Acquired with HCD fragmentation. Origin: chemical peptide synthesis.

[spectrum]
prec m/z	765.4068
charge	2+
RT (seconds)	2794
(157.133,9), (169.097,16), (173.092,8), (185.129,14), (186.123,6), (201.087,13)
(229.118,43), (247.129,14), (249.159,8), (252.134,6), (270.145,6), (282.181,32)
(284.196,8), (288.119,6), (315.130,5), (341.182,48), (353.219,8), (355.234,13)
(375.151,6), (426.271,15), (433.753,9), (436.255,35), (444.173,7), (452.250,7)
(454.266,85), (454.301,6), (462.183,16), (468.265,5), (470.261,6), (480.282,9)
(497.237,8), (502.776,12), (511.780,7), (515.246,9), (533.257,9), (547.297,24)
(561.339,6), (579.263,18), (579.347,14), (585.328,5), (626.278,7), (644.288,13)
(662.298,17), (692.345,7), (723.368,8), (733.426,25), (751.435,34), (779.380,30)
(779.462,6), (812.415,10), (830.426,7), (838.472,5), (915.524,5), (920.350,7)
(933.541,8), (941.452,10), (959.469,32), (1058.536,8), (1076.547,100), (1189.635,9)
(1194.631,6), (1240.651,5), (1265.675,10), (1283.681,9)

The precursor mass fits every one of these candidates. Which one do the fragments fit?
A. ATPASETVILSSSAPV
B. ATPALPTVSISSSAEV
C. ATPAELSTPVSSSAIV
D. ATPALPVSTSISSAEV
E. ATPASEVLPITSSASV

Answer: B
How many b and y ions match? 4 for A, 13 for B, 4 for C, 10 for D and 4 for E.

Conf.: 99%
Fragment assignments: {"247.129": "y2", "579.263": "y6", "692.345": "y7", "779.380": "y8", "1076.547": "y11", "1189.635": "y12", "173.092": "b2", "270.145": "b3", "341.182": "b4", "454.266": "b5", "751.435": "b8", "838.472": "b9", "1283.681": "b14", "229.118": "y2-18", "1058.536": "y11-18", "252.134": "b3-18", "436.255": "b5-18", "733.426": "b8-18", "933.541": "b10-18", "1194.631": "b13-18", "1265.675": "b14-18", "426.271": "a5", "157.133": "internal-AL-28", "169.097": "internal-PA", "185.129": "internal-AL", "201.087": "internal-AE", "282.181": "internal-PAL", "288.119": "internal-SAE", "375.151": "internal-SSAE", "480.282": "internal-PALPT", "579.347": "internal-PALPTV", "585.328": "internal-PTVSIS"}